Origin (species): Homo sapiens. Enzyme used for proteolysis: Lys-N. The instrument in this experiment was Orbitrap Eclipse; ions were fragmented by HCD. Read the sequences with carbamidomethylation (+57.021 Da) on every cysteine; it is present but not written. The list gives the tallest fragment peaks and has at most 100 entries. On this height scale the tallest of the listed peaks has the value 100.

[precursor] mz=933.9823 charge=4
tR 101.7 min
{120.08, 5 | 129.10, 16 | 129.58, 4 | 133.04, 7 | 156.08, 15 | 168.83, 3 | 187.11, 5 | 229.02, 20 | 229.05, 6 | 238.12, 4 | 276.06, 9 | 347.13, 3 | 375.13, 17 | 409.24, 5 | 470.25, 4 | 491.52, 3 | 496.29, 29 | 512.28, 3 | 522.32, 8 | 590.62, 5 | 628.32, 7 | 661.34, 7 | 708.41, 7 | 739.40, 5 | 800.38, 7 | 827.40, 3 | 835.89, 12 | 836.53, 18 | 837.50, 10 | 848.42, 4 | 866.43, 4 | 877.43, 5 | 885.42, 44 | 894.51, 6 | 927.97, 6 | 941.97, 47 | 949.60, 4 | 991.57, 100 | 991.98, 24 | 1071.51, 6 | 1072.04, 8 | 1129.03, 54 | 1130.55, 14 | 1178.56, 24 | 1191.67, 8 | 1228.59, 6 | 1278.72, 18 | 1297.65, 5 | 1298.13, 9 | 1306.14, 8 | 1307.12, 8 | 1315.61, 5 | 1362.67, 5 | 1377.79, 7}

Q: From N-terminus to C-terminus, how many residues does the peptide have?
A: 33 residues in total.

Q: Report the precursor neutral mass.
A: 3731.900 Da, from (m/z − 1.00728) × 4.

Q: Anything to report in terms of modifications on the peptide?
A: No modifications to list.

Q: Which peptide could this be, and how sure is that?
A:
1. KNAPTPQEFREGEDAVIVCDVVSSLPPTIIWKH (high)

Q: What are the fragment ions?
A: 991.57 y8, 1129.03 b20^2, 941.97 b17^2, 885.42 b16^2, 496.29 y8^2, 1178.56 b21^2, 1278.72 y11, 375.13 internal VCD, 156.08 y1, 835.89 b15^2, 276.06 internal CD, 522.32 internal PPTII, 1191.67 y10, 1306.14 b24-H2O^2, 708.41 internal PPTIIW, 628.32 b17^3, 1377.79 y12, 661.34 b18^3, 800.38 b14^2, 133.04 immonium C(cam), 1071.51 b19^2, 894.51 y7, 1362.67 b25-H2O^2, 590.62 b16^3, 187.11 internal VS, 409.24 internal LPPT, 120.08 immonium F, 866.43 b8, 848.42 b8-H2O, 470.25 y3, 512.28 b5

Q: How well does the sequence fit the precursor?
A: Theoretical m/z 933.9818; mass error +0.5 ppm.